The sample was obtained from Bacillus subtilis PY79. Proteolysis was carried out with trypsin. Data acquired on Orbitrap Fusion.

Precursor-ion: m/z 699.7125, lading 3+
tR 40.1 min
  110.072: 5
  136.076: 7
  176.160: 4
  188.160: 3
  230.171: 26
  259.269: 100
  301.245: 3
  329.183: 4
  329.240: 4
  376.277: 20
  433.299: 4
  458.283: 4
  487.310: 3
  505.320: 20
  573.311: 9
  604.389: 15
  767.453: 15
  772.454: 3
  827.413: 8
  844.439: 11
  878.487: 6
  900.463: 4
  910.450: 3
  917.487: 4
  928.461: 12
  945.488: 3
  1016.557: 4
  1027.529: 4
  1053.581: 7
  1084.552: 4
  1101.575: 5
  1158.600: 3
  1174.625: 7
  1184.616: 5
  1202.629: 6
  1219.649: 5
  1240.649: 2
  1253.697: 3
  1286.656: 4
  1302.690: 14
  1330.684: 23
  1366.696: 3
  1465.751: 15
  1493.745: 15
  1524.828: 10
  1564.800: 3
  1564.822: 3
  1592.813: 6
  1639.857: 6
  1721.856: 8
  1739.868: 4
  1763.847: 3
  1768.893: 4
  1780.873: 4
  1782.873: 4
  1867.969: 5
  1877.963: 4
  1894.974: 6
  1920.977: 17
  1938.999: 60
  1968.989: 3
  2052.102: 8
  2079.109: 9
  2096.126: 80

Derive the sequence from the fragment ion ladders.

Taking the precursor at m/z 699.7125 with its charge of 3+, we get a neutral mass of 2096.116 Da.

y series | from C-terminus | start H2O + H+ (19.018):
y1 376.277: +357.259 = K(+229.16)
y2 505.320: +129.043 = E
y3 604.389: +99.069 = V
y4 767.453: +163.064 = Y
y? 1053.581: +286.128 = a gap, left open
y? 1253.697: +200.116 = a gap that may be L/I + S, or T + V (this step gives no order)
y? 1524.828: +271.131 = a gap that may be D + R (this step gives no order)
y? 1639.857: +115.029 = D
y? 1768.893: +129.036 = E
Last y -> MH+ (whole peptide): 328.23 = V with the terminal +229.16

With a proton (1.007) as the starting point, the b ladder from the N-terminus reads:
b1 329.240: +328.233 = V with the terminal +229.16
b2 458.283: +129.043 = E
b3 573.311: +115.028 = D
b5 844.439: +271.128 = a gap that may be D + R (this step gives no order)
b6 945.488: +101.049 = T
b? 1101.575: +156.087 = a gap that may be R, or G + V (this step gives no order)
b? 1202.629: +101.054 = T
b? 1330.684: +128.055 = Q
b? 1493.745: +163.061 = Y
b? 1592.813: +99.068 = V
b? 1721.856: +129.043 = E
Subtracting water and the last b ion from MH+: 357.26 = K(+229.16)

Given the precursor mass, the b ion at 945.488 and the y ion at 1053.581 break bonds that are 99.06 apart: V
Given the precursor mass, the b ion at 1101.575 and the y ion at 1053.581 break bonds that are 57.03 apart: G

The steps fix [TMT6plex]-VED<gap 271.128>TVGTQYVEK[TMT6plex], where a mass stands for residues that they leave open.

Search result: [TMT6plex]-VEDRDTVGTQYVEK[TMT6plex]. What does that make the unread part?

RD weighs 271.128, for the gap of 271.128.
The peptide's calculated mass is 2096.116 Da.

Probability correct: 0.99
Marked peaks:
- tag ion, 230.171
- b10, 1330.684
- y2, 505.320
- y1, 376.277
- a11, 1465.751
- b11, 1493.745
- y4, 767.453
- y3, 604.389
- a10, 1302.690
- b6-NH3, 928.461
- b5, 844.439
- y11, 1524.828
- b3, 573.311
- b5-NH3, 827.413
- b13, 1721.856
- y7, 1053.581
- imm(Y), 136.076
- a9, 1174.625
- y12, 1639.857
- b9, 1202.629
- b12, 1592.813
- y5-NH3, 878.487
- b9-H2O, 1184.616
- b8, 1101.575
- b2, 458.283
- a6, 917.487
- y13, 1768.893
- b7-NH3, 1027.529
- b8-NH3, 1084.552
- b1, 329.240
- a1, 301.245
- a12, 1564.822
- b6, 945.488
- y9, 1253.697
- y2-H2O, 487.310